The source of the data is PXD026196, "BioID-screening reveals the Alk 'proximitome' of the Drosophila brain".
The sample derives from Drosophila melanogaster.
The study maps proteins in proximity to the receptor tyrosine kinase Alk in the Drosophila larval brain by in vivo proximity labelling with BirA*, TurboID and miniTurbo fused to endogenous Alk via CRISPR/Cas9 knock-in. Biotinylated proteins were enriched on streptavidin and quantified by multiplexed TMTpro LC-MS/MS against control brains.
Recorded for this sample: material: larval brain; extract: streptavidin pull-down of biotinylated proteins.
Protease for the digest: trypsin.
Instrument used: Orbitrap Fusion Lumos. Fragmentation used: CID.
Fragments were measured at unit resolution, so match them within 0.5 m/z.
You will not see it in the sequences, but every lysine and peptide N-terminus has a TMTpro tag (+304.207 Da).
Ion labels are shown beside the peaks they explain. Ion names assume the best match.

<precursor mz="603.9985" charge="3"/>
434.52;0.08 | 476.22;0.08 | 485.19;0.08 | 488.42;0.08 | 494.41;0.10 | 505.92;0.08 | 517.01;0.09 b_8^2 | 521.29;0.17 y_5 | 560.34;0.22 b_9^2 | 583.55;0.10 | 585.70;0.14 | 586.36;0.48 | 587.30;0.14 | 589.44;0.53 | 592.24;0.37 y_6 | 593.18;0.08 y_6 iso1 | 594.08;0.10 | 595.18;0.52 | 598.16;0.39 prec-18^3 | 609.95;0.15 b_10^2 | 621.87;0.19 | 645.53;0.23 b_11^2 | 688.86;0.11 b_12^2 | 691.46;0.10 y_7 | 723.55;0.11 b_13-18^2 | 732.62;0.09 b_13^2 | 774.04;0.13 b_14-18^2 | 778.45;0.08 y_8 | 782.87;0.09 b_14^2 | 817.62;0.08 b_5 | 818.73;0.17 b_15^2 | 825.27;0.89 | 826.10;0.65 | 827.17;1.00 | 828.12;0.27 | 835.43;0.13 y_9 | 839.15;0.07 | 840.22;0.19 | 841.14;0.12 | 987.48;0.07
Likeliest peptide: RPATSGTGSVASSTAR
How sure: 0.99
Mods: only the fixed ones | Calculated mass: 1808.9665 Da | Bond coverage: 10 of 15 | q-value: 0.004 | Protein match: 205 kDa microtubule-associated protein (Map205, P23226) | Protein positions: 938-953 | Protein's organism: Drosophila melanogaster | Precursor neutral mass: 1808.974 Da